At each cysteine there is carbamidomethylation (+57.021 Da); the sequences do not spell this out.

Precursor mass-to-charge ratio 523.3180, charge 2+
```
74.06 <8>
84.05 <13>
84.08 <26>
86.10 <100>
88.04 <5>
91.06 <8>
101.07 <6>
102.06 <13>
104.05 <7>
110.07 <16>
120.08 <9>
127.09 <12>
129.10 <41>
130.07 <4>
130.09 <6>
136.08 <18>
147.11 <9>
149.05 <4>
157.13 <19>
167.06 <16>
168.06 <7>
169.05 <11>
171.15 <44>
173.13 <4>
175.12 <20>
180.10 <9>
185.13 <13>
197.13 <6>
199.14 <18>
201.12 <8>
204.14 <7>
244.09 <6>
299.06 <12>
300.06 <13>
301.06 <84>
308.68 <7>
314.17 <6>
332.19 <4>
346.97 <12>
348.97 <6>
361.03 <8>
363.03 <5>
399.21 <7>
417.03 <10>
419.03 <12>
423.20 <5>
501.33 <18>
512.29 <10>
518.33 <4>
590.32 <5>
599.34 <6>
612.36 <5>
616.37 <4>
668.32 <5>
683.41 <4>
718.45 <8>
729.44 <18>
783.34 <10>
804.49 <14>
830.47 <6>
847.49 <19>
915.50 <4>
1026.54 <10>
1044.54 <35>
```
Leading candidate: VVESLSK[Carbamyl]LK [tentative]
Neutral mass: 1044.621 Da
Peak labels: imm(E-H2O) (84.05); imm(K-NH3) (84.08); imm(L/I) (86.10); imm(E) (102.06); y1-H2O (129.10); y1-NH3 (130.09); y1 (147.11); a2 (171.15); b2 (199.14); y4 (518.33); y6 (718.45); y7-NH3 (830.47); y7 (847.49)

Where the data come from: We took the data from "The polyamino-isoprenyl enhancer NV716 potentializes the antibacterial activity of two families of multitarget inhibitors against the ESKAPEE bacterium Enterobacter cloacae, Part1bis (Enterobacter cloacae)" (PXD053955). The biological material was derived from Enterobacter cloacae. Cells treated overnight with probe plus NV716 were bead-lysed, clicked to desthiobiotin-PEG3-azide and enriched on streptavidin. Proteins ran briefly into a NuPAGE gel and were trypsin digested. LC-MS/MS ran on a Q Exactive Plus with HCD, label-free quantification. Experimental condition: strain: ATCC 23355; material: cell lysate; extract: streptavidin enrichment of click-labelled proteins. The proteins had been digested by trypsin. MS instrument: Q Exactive Plus. These are deconvoluted peaks, so an ion of higher charge, the precursor included, can appear at its 1+ m/z.